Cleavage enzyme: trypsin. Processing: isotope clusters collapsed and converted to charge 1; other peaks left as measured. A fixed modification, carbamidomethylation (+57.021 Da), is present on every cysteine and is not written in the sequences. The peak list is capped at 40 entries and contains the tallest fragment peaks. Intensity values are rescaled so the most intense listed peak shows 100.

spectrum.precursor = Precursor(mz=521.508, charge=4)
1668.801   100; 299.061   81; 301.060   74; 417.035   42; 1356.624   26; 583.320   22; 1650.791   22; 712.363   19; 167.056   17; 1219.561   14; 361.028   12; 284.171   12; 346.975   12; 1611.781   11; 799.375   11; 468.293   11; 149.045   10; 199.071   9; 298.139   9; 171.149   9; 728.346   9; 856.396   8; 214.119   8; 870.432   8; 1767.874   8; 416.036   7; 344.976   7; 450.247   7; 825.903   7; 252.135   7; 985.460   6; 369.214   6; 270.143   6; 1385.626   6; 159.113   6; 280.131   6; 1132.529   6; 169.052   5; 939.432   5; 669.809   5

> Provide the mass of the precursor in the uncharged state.
Neutral mass = 4 × (m/z − 1.00728) = 2082.003 Da.

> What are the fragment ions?
199.071 (b2-H2O), 214.119 (int VGG), 284.171 (y2), 298.139 (b3-H2O), 468.293 (y4), 583.320 (y5), 669.809 (y12-H2O++), 712.363 (y6), 728.346 (y13++), 825.903 (y16-H2O++), 870.432 (y8), 985.460 (y9), 1132.529 (y10), 1219.561 (y11), 1356.624 (y12), 1611.781 (y15), 1650.791 (y16-H2O), 1668.801 (y16), 1767.874 (y17)

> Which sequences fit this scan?
- ESVVGGVVHSFDGTEDALHK - near certain, 99%

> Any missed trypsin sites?
None present.

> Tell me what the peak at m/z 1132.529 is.
Peak m/z 1132.529 -> y10: the last 10 residues (FDGTEDALHK), charge 1+.